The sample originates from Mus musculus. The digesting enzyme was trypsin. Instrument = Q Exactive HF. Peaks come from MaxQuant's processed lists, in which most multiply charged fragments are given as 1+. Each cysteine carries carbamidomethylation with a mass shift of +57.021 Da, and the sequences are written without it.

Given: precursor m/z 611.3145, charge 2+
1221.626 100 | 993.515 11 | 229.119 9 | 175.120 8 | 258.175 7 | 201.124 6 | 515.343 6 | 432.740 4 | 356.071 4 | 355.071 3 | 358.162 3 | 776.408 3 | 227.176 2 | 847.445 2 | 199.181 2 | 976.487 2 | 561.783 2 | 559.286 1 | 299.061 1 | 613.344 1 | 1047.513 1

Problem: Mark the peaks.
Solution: 175.12 [y1], 201.12 [a2], 229.12 [b2], 358.16 [b3], 432.74 [y7^2], 515.34 [y4], 561.78 [y9^2], 613.34 [y5-17], 776.41 [y6-17], 847.45 [y7-17], 976.49 [y8-17], 993.52 [y8], 1047.51 [b9], 1221.63 [parent]

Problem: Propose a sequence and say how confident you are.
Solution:
#1 VEEAYDLARR - secure, 99%

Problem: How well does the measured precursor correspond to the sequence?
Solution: A theoretical m/z of 611.3148 puts the error at -0.4 ppm.